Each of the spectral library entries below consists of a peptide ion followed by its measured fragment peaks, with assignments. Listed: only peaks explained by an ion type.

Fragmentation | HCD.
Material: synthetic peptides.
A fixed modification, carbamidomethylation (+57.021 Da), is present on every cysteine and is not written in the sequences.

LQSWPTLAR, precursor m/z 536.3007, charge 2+
(112.087) 4 immonium R-NH3
(159.091) 9 immonium W
(175.119) 29 y1
(225.124) 18 b2-NH3
(242.149) 29 b2
(279.173) 7 y5++
(294.181) 6 int(PTL-H2O)
(311.172) 9 b3-H2O
(312.193) 7 int(PTL)
(329.182) 13 b3
(383.231) 6 int(PTLA)
(460.290) 5 y4
(470.754) 7 y8-H2O++
(540.316) 12 y5-NH3
(557.340) 88 y5
(743.422) 24 y6
(830.452) 100 y7
(941.486) 10 y8-NH3
ID confidence: 0.99

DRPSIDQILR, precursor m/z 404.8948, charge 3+
(101.071) 7 immonium Q
(158.092) 7 y1-NH3
(173.128) 7 int(SI-CO)
(175.119) 45 y1
(201.123) 10 int(SI)
(244.093) 15 int(DQ)
(255.109) 19 b2-NH3
(272.135) 26 b2
(288.203) 82 y2
(314.178) 7 y5-NH3++
(342.669) 8 b6++
(401.287) 74 y3
(413.203) 10 int(PSID)
(438.211) 22 b4-H2O
(456.219) 100 b4
(512.318) 35 y4-NH3
(529.346) 58 y4
(541.308) 28 a5
(569.304) 49 b5
(627.346) 22 y5-NH3
(644.373) 56 y5
(684.329) 33 b6
(812.390) 29 b7
ID confidence: 0.99